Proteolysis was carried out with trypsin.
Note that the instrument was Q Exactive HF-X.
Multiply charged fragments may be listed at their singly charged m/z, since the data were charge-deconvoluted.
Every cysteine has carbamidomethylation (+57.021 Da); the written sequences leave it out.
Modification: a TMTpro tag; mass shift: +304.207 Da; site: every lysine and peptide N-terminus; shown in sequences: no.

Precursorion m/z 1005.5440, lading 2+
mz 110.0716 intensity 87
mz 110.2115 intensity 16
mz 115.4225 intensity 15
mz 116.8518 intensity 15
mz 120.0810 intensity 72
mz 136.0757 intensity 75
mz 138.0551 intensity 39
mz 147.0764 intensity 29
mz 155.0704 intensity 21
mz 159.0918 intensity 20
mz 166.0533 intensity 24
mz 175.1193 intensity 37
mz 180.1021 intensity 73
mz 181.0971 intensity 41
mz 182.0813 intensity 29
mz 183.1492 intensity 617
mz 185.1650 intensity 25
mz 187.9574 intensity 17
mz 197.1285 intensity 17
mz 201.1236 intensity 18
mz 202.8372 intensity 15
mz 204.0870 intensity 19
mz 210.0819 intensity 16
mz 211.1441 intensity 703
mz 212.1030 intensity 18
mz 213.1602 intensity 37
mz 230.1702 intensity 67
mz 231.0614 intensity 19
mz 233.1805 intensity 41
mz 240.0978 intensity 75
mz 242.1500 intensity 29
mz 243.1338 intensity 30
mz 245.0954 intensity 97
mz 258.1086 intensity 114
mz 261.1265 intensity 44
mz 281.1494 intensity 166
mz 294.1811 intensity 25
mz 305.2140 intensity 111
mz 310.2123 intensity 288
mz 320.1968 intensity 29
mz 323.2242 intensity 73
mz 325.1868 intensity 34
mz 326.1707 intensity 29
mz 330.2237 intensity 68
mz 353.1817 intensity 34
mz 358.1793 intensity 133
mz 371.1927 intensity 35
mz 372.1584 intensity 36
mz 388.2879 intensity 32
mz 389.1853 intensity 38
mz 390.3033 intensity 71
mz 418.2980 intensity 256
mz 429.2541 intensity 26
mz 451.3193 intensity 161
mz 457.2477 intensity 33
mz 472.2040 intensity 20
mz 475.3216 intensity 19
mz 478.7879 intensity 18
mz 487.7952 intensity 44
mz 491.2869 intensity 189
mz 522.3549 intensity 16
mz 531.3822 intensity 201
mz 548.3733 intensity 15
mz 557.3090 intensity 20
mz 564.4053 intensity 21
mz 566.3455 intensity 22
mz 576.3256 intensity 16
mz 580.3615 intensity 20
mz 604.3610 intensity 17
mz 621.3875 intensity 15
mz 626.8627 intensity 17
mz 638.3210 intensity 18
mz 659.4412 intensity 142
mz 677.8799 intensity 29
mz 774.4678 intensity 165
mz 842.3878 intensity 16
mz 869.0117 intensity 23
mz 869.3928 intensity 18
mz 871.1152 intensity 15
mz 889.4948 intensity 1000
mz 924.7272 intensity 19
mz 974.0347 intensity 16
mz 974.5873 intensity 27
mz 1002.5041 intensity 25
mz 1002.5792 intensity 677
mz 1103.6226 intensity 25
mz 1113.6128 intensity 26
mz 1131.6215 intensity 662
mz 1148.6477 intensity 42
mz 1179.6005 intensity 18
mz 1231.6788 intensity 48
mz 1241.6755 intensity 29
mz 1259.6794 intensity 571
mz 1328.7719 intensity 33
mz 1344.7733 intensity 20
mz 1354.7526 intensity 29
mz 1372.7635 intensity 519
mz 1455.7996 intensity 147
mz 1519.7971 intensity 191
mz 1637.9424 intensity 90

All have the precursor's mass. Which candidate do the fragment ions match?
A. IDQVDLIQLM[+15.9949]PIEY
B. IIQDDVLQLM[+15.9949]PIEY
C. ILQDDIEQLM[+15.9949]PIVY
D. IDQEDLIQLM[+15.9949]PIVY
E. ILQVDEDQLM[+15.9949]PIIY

C fits best.

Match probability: 0.99
Labelled peaks:
imm. Y: 136.0757
y1: 182.0813
int. PI-CO: 183.1492
int. IV-CO: 185.1650
int. PI: 211.1441
int. IV: 213.1602
int. DD: 231.0614
int. EQ-H2O: 240.0978
int. LQ: 242.1500
int. IE: 243.1338
int. M[+15.9949]P: 245.0954
int. EQ: 258.1086
int. LM[+15.9949]: 261.1265
y2: 281.1494
intact tag: 305.2140
int. PIV: 310.2123
int. IEQ-H2O: 353.1817
int. LM[+15.9949]P: 358.1793
int. IEQ: 371.1927
int. QLM[+15.9949]: 389.1853
a1: 390.3033
b1: 418.2980
int. M[+15.9949]PIV: 457.2477
int. LQDD: 472.2040
y4: 491.2869
b2: 531.3822
y5: 638.3210
b3: 659.4412
b4: 774.4678
b5: 889.4948
a6: 974.5873
b6: 1002.5792
a7: 1103.6226
b7-H2O: 1113.6128
b7: 1131.6215
a8: 1231.6788
b8-H2O: 1241.6755
b8: 1259.6794
a9: 1344.7733
b9-H2O: 1354.7526
b9: 1372.7635
b10-CH4SO: 1455.7996
b10: 1519.7971